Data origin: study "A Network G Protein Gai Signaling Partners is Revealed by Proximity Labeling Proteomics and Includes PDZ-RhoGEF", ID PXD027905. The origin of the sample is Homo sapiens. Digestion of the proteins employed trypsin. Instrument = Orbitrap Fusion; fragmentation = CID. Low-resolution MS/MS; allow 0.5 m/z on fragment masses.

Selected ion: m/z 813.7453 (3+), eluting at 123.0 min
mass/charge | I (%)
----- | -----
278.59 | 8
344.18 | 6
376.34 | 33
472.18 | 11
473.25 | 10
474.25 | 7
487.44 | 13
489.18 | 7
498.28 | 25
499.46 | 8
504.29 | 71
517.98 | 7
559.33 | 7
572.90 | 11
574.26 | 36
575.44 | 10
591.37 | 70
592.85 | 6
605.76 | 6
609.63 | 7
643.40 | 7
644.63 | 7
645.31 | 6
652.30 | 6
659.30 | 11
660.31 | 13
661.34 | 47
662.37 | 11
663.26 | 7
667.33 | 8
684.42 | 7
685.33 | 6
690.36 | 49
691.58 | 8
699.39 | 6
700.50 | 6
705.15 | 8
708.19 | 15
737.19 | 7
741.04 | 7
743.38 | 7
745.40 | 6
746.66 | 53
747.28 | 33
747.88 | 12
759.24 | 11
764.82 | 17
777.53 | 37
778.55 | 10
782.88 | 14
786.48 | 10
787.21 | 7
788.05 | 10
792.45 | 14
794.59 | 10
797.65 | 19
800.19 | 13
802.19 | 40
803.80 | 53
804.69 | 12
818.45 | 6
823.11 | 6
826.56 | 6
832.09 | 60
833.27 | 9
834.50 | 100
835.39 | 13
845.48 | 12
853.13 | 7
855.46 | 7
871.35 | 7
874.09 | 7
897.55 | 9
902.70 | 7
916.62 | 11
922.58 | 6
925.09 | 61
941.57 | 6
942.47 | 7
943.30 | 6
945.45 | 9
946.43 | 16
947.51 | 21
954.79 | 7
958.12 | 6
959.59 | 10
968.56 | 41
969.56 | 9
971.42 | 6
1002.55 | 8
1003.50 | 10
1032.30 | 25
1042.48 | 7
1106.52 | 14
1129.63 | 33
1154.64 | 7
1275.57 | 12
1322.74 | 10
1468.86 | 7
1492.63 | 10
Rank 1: [+229.1629]-DTQSPSTC[+57.0215]SEGLLGWSQK[+229.1629] (confidence 99%)
Modified residues: a TMT 6/10/11-plex tag on the N-terminus, carbamidomethylation on C8 and a TMT 6/10/11-plex tag on K18; Calculated mass: 2438.2153 Da; Mass error: -0.5 ppm; Explained intensity: 55%; Cleavages seen: 13 of 17; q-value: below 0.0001; Observed mass: 2438.214 Da
What each peak is:
376.34 y1+ +K[+229.1629]
504.29 y2+ +Q
591.37 y3+ +S
777.53 y4+ +W
834.50 y5+ +G
947.51 y6+ +L
559.33 y8++ +GL
667.33 y10++ +SE
574.26 b3+ +[+229.1629]-DTQ
661.34 b4+ +S
845.48 b6+ +PS
946.43 b7+ +T
1106.52 b8+ +C[+57.0215]
1322.74 b10+ +SE
690.36 b11++ +G
1492.63 b12+ +L
746.66 b12++
803.80 b13++ +L
832.09 b14++ +G
925.09 b15++ +W
968.56 b16++ +S
643.40 b4-H2O+
794.59 b13-H2O++
959.59 b16-H2O++
575.44 b3+ iso1
662.37 b4+ iso1
778.55 y4+ iso1
835.39 y5+ iso1